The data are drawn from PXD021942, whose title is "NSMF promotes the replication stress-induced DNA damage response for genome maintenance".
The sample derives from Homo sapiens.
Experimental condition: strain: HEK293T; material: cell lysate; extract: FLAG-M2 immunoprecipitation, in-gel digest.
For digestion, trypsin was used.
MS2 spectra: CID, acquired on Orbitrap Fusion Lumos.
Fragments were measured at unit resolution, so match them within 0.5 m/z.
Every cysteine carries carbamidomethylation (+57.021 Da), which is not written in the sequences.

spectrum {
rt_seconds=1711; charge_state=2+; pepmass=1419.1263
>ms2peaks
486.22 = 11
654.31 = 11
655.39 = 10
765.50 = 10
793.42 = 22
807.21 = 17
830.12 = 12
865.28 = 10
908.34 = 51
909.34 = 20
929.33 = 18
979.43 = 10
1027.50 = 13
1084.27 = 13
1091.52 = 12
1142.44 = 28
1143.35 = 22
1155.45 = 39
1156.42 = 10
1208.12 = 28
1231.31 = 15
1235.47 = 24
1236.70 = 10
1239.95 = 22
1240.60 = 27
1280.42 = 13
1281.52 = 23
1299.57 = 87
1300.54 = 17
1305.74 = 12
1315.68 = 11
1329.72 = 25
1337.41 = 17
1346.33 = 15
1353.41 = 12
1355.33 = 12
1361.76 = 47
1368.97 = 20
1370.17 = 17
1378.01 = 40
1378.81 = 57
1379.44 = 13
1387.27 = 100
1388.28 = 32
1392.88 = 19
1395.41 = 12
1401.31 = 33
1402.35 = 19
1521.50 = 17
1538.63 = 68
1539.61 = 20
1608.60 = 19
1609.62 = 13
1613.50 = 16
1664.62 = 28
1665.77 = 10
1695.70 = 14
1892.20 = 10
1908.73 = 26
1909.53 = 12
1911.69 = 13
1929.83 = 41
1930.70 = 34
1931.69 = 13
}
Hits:
1. N[Deamidated]GADHLLADAYSGHDGSPEM[Oxidation]QPAPQNK, probability 85%
Modified residues: deamidation on N1 and oxidation on M20 | Precursor error: +0.8 ppm | Protein: NMDA receptor synaptonuclear signaling and neuronal migration factor (NSMF, Q6X4W1) | Stretches of unproven order: G2-D4, H5-A8, G13-D15, G16-S17, P18-E19, M20-Q21, P22-A23, P24-K27
Peak annotations: y4 at 486.22; y6 at 654.31; y8 at 929.33; y10 at 1155.45; y12 at 1299.57; y15 at 1608.60; y16 at 1695.70; y18 at 1929.83; y23(2+) at 1239.95; y26(2+) at 1361.76; b8 at 793.42; b9 at 908.34; b10 at 979.43; b11 at 1142.44; b15 at 1538.63; b19 at 1908.73; y12-H2O at 1281.52; b15-NH3 at 1521.50; b17-H2O at 1664.62; b9 isotope at 909.34; b11 isotope at 1143.35; y10 isotope at 1156.42; y12 isotope at 1300.54; b15 isotope at 1539.61; y15 isotope at 1609.62; b17-H2O isotope at 1665.77; b19 isotope at 1909.53; y18 isotope at 1930.70